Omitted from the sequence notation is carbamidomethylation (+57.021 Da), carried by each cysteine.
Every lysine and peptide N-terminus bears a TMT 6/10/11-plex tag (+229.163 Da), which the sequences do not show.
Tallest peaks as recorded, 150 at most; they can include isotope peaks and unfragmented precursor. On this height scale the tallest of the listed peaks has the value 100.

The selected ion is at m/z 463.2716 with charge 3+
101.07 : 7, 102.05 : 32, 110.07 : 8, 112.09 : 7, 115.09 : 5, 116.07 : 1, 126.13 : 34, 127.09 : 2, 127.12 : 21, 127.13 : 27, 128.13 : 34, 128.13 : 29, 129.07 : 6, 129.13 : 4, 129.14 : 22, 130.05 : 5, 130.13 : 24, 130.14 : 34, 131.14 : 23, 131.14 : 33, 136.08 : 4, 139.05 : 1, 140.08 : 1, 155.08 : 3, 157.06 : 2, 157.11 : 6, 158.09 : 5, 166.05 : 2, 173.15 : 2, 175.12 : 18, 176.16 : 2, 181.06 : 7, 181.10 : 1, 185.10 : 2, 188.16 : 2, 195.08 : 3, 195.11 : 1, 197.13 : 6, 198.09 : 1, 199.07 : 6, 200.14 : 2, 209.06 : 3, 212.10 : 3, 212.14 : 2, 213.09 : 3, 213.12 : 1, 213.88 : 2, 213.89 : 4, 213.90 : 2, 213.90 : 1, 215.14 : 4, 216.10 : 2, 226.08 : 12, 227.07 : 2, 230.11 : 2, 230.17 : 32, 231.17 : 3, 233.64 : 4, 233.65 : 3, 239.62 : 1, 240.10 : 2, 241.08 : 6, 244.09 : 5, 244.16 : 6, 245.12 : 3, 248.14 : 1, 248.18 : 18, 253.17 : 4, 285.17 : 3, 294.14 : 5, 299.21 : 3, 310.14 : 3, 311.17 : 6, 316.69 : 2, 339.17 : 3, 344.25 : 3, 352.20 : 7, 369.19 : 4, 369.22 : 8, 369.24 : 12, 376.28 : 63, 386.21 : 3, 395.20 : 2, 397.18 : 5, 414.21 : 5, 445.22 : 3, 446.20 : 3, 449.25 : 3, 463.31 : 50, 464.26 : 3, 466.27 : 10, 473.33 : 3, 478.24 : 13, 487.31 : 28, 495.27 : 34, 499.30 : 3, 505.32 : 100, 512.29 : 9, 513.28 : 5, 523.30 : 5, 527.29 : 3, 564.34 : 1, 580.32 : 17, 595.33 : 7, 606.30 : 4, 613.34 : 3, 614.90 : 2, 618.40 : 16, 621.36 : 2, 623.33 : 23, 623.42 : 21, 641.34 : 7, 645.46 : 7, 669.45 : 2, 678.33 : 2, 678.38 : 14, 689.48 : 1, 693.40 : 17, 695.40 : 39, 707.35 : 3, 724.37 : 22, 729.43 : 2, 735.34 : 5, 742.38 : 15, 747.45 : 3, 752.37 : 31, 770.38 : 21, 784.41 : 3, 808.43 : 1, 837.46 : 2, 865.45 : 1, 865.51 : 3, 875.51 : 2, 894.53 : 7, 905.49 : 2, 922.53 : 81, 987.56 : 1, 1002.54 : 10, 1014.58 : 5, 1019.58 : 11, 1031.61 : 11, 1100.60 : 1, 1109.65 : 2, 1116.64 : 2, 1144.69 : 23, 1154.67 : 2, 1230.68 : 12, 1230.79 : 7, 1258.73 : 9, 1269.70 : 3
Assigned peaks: 175.12: y1 +R; 369.22: y3 +PP; 466.27: y4 +P; 233.64: y4²⁺; 523.30: y5 +G; 580.32: y6 +G; 693.40: y7 +L; 808.43: y8 +D; 905.49: y9 +P; 1002.54: y10 +P; 695.40: b4; 865.51: b6 +LG; 922.53: b7 +G; 1019.58: b8 +P; 1116.64: b9 +P; 157.11: y1-H2O; 158.09: y1-NH3; 352.20: y3-NH3; 449.25: y4-NH3; 233.65: b2-NH3²⁺; 678.38: b4-NH3; 894.53: a7; 212.10: int(GGP); 310.14: int(PPD); 112.09: Imm-R-NH3; 230.17: tag ion; 126.13: reporter ion; 127.12: reporter ion; 127.13: reporter ion; 128.13: reporter ion; 128.13: reporter ion; 129.13: reporter ion; 129.14: reporter ion; 130.13: reporter ion; 130.14: reporter ion; 131.14: reporter ion; 131.14: reporter ion; 231.17: tag ion 13C
Likeliest peptide: RPPDLGGPPPR (very high)
Calculated mass: 1386.7935 Da
Intensity explained: 41%
Cleavages seen: 10 of 10
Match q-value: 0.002
Source protein: Disco-interacting protein 2 homolog A (DIP2A, Q14689)
Protein positions: 679-689
Observed mass: 1386.793 Da
Order not fixed by the main ion series: none

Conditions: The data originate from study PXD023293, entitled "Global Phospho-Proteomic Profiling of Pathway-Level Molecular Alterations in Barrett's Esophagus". The sample originates from Homo sapiens. The sample: material: esophageal biopsy; multiplexed: Barrett's esophagus, paired adjacent normal and non-Barrett's control biopsies. Proteins were cut into peptides with trypsin. The peptides were measured on Q Exactive HF-X. Processing: isotope clusters collapsed and converted to charge 1; other peaks left as measured.